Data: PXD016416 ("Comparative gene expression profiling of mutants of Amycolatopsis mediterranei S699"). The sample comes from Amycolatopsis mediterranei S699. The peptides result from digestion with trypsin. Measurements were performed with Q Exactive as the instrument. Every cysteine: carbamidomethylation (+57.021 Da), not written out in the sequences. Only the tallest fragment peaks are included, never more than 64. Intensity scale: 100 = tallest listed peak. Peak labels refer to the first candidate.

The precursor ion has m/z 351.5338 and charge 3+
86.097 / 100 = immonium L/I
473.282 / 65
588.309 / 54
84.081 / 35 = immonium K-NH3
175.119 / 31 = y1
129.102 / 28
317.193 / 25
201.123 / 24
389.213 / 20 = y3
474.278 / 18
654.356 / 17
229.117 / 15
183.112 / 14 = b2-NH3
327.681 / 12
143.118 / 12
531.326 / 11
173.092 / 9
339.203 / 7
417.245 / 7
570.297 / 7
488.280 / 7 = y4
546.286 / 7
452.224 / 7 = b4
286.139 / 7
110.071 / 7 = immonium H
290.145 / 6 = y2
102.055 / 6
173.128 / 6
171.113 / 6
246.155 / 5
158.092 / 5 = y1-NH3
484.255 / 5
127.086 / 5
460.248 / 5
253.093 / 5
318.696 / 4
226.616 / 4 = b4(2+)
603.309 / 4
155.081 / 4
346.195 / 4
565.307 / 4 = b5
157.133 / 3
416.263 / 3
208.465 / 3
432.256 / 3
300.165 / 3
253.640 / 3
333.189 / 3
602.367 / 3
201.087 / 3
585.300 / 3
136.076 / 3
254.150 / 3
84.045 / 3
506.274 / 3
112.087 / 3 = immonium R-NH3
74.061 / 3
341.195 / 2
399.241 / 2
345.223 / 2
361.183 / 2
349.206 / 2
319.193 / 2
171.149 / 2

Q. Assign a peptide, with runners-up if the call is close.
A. AKHDLVVDR (confidence 99%)

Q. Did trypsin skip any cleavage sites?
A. Yes: after K2 (1 in all).